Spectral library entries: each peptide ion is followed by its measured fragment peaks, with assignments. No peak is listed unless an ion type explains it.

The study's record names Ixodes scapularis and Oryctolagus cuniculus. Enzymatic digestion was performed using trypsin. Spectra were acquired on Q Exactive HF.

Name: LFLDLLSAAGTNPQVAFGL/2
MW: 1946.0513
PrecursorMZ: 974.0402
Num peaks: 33
171.114 10 y2-18
189.125 74 y2
233.166 63 a2
261.161 77 b2
276.136 33 internal-AFG
314.211 9 internal-LLS
318.183 10 y3-18
325.189 100 internal-PQV
336.194 88 y3
340.163 35 internal-NPQ
342.204 47 internal-LDL
343.203 25 internal-LSAA
374.246 10 b3
376.187 66 internal-FLD
389.221 12 y4-18
396.227 68 internal-PQVA
407.232 28 y4
439.233 24 internal-NPQV
441.214 9 internal-TNPQ
461.278 28 a4
489.274 81 b4
506.301 13 y5
543.296 33 internal-PQVAF
574.363 34 a5
584.347 14 b5-18
602.359 87 b5
715.442 44 b6
731.411 68 y7
855.507 28 b8-18
873.506 12 b8
1199.649 11 b12-17
1200.647 13 b12-17 M+1
1216.662 22 b12
How sure: 99%

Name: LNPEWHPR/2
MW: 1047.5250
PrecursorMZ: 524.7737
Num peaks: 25
84.045 5 immonium E-18
86.097 100 immonium L/I
87.056 9 immonium N
102.056 2 immonium E
110.072 7 immonium H
158.094 2 y1-17
159.093 4 immonium W
175.120 16 y1
200.140 8 a2
211.109 29 b2-17
228.136 30 b2
254.162 1 y2-18
255.147 4 y2-17
272.173 42 y2
289.648 1 y4-17(2+)
323.136 1 internal-NPE-18
341.150 1 internal-NPE
409.233 18 y3
411.209 25 y6(2+)
413.185 5 internal-PEW
437.203 1 b4-17
550.247 4 internal-PEWH
595.314 42 y4
724.357 15 y5
821.412 17 y6
How sure: 99%

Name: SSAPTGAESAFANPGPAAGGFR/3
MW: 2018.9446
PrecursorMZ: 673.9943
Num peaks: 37
141.104 5 internal-AP-28
155.083 8 internal-PG
157.062 11 b2-18
169.098 5 internal-AP
171.114 4 internal-PT-28
175.120 11 y1
181.098 2 internal-PT-18
186.089 5 internal-AN
191.120 4 internal-AF-28
199.109 4 internal-PT
212.104 5 internal-NP
219.115 5 internal-AF
228.100 13 b3-18
240.135 3 internal-PAA
323.174 3 internal-PGPA
327.169 4 internal-APTG
333.157 3 internal-FAN
338.185 24 y7(2+)
394.212 4 internal-PGPAA
415.223 39 y9(2+)
436.234 17 y4
456.213 13 internal-PTGAE
507.273 24 y5
578.313 14 y6
683.307 3 b8-18
701.317 2 b8
716.340 3 y15-17(2+)
732.385 34 y8
780.375 4 y17-17(2+)
812.417 2 y9-17
829.438 100 y9
841.379 4 b10-18
859.393 5 b10
943.483 12 y10
1014.520 5 y11
1161.600 3 y12
1232.634 2 y13
How sure: 99%

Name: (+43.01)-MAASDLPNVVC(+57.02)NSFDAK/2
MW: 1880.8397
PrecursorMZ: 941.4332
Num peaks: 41
130.087 3 y1-17
143.083 4 internal-AA
147.059 8 a1
147.114 8 y1
159.078 3 internal-AS
175.055 29 b1
183.150 3 internal-LP-28
201.125 8 y2-17
203.068 2 internal-SD
211.145 3 internal-LP
212.104 18 internal-PN
218.152 12 y2
229.119 3 internal-DL
230.115 3 internal-AAS
246.092 100 b2
256.094 3 internal-ASD-18
263.106 2 internal-FD
274.104 2 internal-ASD
311.174 13 internal-PNV
313.187 3 internal-NVV
317.130 86 b3
333.178 7 y3
345.143 36 internal-AASD
386.151 9 b4-18
387.190 3 internal-ASDL
404.161 10 b4
410.241 3 internal-PNVV
440.217 3 internal-DLPN
480.248 4 y4
501.180 22 b5-18
519.191 25 b5
567.281 8 y5
570.272 2 internal-PNVVC(+57.02)
625.800 11 y11(2+)
664.296 3 y6-17
681.325 11 y6
841.357 22 y7
1039.495 4 y9
1153.531 8 y10
1233.565 7 y11-17
1250.591 73 y11
How sure: 90%

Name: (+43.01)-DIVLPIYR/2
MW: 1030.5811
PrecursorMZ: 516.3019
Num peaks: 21
72.082 7 immonium V
86.097 100 immonium L/I
88.040 2 immonium D
131.046 3 a1
159.041 4 b1
175.120 6 y1
183.151 3 internal-LP-28
185.166 7 internal-IV-28
211.146 2 internal-LP
213.162 6 internal-IV
244.131 7 a2
272.126 59 b2
274.665 7 y4(2+)
321.159 1 y2-17
338.185 2 y2
343.200 4 a3
371.195 24 b3
531.299 3 y4-17
548.323 37 y4
661.408 15 y5
760.476 6 y6
How sure: 90%